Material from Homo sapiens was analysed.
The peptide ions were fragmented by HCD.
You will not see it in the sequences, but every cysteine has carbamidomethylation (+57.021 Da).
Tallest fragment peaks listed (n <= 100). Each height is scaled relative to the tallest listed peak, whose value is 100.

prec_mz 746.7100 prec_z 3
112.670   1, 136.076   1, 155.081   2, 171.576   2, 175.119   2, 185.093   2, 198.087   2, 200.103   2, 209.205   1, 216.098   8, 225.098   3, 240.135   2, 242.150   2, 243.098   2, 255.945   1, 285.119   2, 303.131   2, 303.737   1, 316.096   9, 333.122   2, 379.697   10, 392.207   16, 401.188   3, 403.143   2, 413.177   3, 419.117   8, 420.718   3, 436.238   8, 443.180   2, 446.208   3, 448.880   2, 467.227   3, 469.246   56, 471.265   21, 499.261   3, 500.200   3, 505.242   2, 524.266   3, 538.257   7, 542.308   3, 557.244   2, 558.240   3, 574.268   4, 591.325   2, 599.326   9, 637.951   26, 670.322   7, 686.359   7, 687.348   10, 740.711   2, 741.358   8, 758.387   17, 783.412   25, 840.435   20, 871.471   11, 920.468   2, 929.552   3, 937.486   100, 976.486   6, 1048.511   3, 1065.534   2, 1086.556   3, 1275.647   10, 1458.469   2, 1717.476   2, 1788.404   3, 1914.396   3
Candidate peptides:
#1 QGM(ox)IQLALSGASQPGPSGAPAQR (90%)
Share of listed intensity explained: 75%
Bonds covered: 16 of 22
Source protein: Reticulophagy regulator 3 (RETREG3, Q86VR2)
Species: Homo sapiens
Measured neutral mass: 2237.108 Da
Ions assigned: {"internal-PG": 155.081, "y1": 175.119, "internal-PS": 185.093, "internal-SQ-H2O": 198.087, "internal-AQ": 200.103, "internal-SQ": 216.098, "internal-APA": 240.135, "internal-IQ": 242.150, "internal-SGAS": 303.131, "b3-NH3": 316.096, "b3": 333.122, "y8 2+": 392.207, "y9 2+": 420.718, "b4": 446.208, "internal-PGPSGA": 467.227, "y10 2+": 469.246, "y4": 471.265, "y11-H2O 2+": 524.266, "y5": 542.308, "b5-NH3": 557.244, "b5": 574.268, "y6": 599.326, "b6-NH3": 670.322, "y7": 686.359, "b6": 687.348, "precursor-H2O 3+": 740.711, "b7-NH3": 741.358, "b7": 758.387, "y8": 783.412, "y9": 840.435, "b8": 871.471, "y10-NH3": 920.468, "y10": 937.486, "y11-NH3": 1048.511, "y11": 1065.534, "b11": 1086.556}